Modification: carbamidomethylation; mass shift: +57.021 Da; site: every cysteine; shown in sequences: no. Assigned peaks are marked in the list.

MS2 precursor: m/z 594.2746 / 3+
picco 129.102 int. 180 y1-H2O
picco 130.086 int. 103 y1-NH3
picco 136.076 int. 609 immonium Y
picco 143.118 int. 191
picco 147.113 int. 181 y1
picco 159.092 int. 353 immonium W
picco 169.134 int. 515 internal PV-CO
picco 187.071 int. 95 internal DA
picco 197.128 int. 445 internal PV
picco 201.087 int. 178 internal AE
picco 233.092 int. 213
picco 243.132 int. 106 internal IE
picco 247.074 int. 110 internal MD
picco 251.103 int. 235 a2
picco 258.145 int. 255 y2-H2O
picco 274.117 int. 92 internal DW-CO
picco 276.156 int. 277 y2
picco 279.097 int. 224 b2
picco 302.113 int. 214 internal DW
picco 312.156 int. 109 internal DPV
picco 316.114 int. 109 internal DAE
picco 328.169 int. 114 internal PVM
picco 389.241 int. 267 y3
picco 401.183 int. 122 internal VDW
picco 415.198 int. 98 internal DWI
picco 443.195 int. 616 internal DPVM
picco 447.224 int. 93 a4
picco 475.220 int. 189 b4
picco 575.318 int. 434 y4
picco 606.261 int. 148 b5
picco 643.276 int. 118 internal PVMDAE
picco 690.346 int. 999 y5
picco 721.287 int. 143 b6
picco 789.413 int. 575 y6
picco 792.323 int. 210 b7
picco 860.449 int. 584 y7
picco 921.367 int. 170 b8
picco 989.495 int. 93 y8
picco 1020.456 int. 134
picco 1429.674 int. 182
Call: YDPVMDAEAVDWIEK, probability 0.99
Elemental formula: C80H117N17O27S
Calculated mass: 1779.8026 Da
Share of listed intensity explained: 93%
Backbone bonds with an ion: 12 of 14
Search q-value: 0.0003
Protein match: Transgelin (NEMVEDRAFT_v1g195118, A7T059)
Position in protein: 5-19
Observed mass: 1779.802 Da

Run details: Sample source (organism): Nematostella vectensis. Digestion: trypsin. Acquired on Q Exactive. Charge deconvolution was applied to those fragments whose charge was readable.